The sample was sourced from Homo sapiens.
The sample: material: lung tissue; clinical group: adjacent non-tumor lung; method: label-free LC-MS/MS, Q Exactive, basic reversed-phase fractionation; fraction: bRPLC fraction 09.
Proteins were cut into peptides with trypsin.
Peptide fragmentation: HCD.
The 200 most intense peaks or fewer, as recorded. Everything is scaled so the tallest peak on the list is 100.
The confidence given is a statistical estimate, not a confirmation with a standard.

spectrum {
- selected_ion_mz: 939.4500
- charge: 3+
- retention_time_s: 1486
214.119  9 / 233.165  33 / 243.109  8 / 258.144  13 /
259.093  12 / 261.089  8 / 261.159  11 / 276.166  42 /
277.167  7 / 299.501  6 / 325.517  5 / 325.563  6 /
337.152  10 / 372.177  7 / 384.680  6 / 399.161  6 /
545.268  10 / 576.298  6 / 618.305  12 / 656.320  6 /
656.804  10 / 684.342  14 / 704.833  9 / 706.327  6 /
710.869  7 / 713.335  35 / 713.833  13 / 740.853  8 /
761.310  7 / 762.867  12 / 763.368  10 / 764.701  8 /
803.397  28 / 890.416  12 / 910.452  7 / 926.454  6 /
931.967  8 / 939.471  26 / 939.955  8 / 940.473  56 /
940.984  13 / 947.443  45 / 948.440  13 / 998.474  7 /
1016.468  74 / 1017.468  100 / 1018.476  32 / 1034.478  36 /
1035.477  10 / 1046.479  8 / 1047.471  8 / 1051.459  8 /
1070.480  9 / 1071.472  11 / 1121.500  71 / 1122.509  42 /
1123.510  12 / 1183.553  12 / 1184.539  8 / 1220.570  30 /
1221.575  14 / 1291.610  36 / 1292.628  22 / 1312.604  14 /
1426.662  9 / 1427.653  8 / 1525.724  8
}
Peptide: LFATNHPEC[Carbamidomethyl]LQNVAVSSGSGQNDLEK as its M+1 isotope
Confidence: 0.90
Modified residues: carbamidomethylation on C9 | Monoisotopic mass: 2814.3243 Da | Share of listed intensity explained: 67% | Backbone bonds with an ion: 15 of 25 | Taxon: Homo sapiens | Residues the ladder does not order: L1-F2, A3-H6, P7-E8, G20-Q21, N22-K26
Annotation: 618.305 is y5+, 803.397 is y7+, 890.416 is y8+, 947.443 is y9+, 1034.478 is y10+, 1121.500 is y11+, 1220.570 is y12+, 1291.610 is y13+, 261.159 is b2+, 684.342 is b6+, 910.452 is b8+, 1070.480 is b9+, 1183.553 is b10+, 656.320 is b11++, 713.335 is b12++, 762.867 is b13++, 258.144 is y2-H2O+, 1016.468 is y10-H2O+, 1017.468 is y10-NH3+, 704.833 is b12-NH3++, 926.454 is b17-NH3++, 998.474 is b19-NH3++, 233.165 is a2+, 214.119 is int(NV), 243.109 is int(QN), 713.833 is b12++ isotope, 763.368 is b13++ isotope, 948.440 is y9+ isotope, 1018.476 is y10-NH3+ isotope, 1035.477 is y10+ isotope, 1122.509 is y11+ isotope, 1123.510 is y11+ 2nd isotope, 1221.575 is y12+ isotope